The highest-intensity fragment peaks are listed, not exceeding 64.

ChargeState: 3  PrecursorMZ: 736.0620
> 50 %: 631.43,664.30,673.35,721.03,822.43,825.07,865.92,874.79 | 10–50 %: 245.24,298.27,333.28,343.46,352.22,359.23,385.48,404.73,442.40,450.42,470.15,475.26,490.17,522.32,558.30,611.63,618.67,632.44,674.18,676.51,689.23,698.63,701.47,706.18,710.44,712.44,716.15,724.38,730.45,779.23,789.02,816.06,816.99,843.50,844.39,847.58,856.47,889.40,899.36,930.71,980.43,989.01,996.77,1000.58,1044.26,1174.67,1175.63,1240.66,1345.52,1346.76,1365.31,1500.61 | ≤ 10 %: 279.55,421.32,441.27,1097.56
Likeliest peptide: GGTATAVADVGQFTSIVGVAVGTK, fairly confident
Modified residues: none
Monoisotopic mass: 2205.1641 Da
Share of listed intensity explained: 27%
Backbone bonds with an ion: 8 of 23
Peaks accounted for: 279.55 is b7 2+, 441.27 is b6-H2O, 475.26 is y5, 558.30 is b7, 631.43 is y7, 632.44 is y7 isotope, 673.35 is b15-H2O 2+ or y14-H2O 2+, 730.45 is y8, 825.07 is y17 2+, 843.50 is y9 or b10, 874.79 is y18 2+, 930.71 is y10, 980.43 is b22 2+, 1175.63 is b13

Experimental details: The study covers Bathymodiolus thermophilus and Bathymodiolus azoricus. Experimental condition: material: gill tissue. The peptides come from proteins digested with trypsin. Fragments were measured at unit resolution, so match them within 0.5 m/z.